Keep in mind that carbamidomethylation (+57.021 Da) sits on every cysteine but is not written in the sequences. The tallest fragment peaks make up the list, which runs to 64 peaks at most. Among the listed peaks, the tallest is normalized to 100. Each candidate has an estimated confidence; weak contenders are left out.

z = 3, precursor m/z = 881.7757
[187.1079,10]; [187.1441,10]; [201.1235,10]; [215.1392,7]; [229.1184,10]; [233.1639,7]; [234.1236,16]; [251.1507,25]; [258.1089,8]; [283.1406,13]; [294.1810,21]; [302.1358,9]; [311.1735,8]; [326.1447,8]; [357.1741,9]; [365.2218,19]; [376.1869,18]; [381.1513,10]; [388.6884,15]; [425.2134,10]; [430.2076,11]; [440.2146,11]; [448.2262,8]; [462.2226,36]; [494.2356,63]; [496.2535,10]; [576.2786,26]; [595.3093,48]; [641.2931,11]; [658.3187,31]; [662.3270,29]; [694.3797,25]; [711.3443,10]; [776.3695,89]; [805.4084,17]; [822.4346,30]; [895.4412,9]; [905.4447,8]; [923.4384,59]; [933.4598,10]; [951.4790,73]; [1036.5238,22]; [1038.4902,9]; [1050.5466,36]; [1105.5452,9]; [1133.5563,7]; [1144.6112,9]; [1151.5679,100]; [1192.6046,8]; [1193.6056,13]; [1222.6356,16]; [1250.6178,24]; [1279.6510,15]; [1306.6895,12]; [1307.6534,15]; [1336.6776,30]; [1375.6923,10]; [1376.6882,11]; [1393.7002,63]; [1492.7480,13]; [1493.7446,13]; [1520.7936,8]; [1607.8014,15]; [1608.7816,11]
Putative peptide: LHGGEPANFLDVGGGATVEQVTEAFK
Confidence: almost certain, 99%
Other possibilities: none
Theoretical neutral mass: 2642.2976 Da
Cleavages seen: 18 of 25
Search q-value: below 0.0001
Measured neutral mass: 2642.305 Da
Order not fixed by the main ion series: L1-H2, G3-E5, P6-A7, A16-T17, T22-E23, F25-K26
What each peak is: int TV (201.1235); int LD (229.1184); b2 (251.1507); int EQ (258.1089); int PAN (283.1406); y2 (294.1810); int TEA (302.1358); y3 (365.2218); int FLD (376.1869); int HGGE (381.1513); b8²⁺ (388.6884); int PANF (430.2076); b9²⁺ (462.2226); b5 (494.2356); b11²⁺ (576.2786); y5 (595.3093); int PANFLD (658.3187); b7 (662.3270); y6 (694.3797); b15²⁺ (711.3443); b8 (776.3695); y7-NH3 (805.4084); y7 (822.4346); a9 (895.4412); b9 (923.4384); y8 (951.4790); b10 (1036.5238); y9 (1050.5466); y11 (1222.6356); b12 (1250.6178); y12 (1279.6510); y13 (1336.6776); y14-H2O (1375.6923); y14-H2O+i (1376.6882); y14 (1393.7002); y16 (1607.8014)

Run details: Digested with trypsin. Precursor fragmentation: HCD.